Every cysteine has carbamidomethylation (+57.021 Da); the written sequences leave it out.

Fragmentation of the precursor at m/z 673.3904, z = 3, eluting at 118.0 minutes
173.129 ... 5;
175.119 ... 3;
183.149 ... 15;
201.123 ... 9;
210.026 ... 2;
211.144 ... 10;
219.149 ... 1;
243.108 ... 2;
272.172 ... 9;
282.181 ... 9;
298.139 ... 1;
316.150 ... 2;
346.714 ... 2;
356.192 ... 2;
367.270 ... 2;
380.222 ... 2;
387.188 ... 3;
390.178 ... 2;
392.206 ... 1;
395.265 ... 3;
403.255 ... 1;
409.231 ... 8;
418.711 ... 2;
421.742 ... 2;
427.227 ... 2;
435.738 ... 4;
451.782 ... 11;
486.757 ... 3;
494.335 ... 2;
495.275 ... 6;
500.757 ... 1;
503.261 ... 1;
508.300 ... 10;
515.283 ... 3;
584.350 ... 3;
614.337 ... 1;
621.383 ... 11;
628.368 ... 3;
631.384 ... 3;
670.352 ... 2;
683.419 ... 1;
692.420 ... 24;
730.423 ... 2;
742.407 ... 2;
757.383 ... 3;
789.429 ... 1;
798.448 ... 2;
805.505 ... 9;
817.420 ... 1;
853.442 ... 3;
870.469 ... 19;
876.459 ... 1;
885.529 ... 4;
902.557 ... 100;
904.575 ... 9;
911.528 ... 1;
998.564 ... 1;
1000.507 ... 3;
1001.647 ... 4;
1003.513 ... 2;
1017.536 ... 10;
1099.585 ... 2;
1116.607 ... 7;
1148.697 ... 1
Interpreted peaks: 173.129 [a2], 175.119 [y1], 183.149 [int. PL-28], 201.123 [b2], 211.144 [int. PL], 243.108 [int. NQ], 272.172 [y2], 282.181 [int. PLA], 298.139 [b3-18], 316.150 [b3], 346.714 [y6^2+], 356.192 [int. LNQ], 387.188 [b4], 390.178 [int. NQF], 392.206 [y3-17], 395.265 [int. PLAL], 403.255 [y7^2+], 409.231 [y3], 427.227 [b8-17^2+], 435.738 [b8^2+], 451.782 [y8^2+], 494.335 [int. PLALV], 500.757 [b9-17^2+], 503.261 [int. LNQF], 508.300 [y4], 515.283 [b5], 621.383 [y5], 628.368 [b6], 692.420 [y6], 742.407 [b7], 805.505 [y7], 853.442 [b8-17], 870.469 [b8], 885.529 [y8-17], 902.557 [y8], 1000.507 [b9-17], 1017.536 [b9], 1099.585 [b10-17], 1116.607 [b10], 1148.697 [y10]
Candidate: ISDAKLNQFVPLALVHPR
Estimated confidence: 0.99
Also possible: none found
PTMs: none | Bond coverage: 16 of 17 | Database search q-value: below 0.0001 | Source protein: Mitochondrial RNA binding complex 1 subunit (LtaPh_2119400, A0A640KLW5)

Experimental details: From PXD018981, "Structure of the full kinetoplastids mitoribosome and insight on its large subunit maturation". Species listed for the study: Leishmania tarentolae and Trypanosoma cruzi cruzi. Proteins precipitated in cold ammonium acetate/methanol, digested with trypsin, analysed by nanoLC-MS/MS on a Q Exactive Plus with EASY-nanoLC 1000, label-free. The enzyme used for digestion was trypsin. Fragmentation | HCD.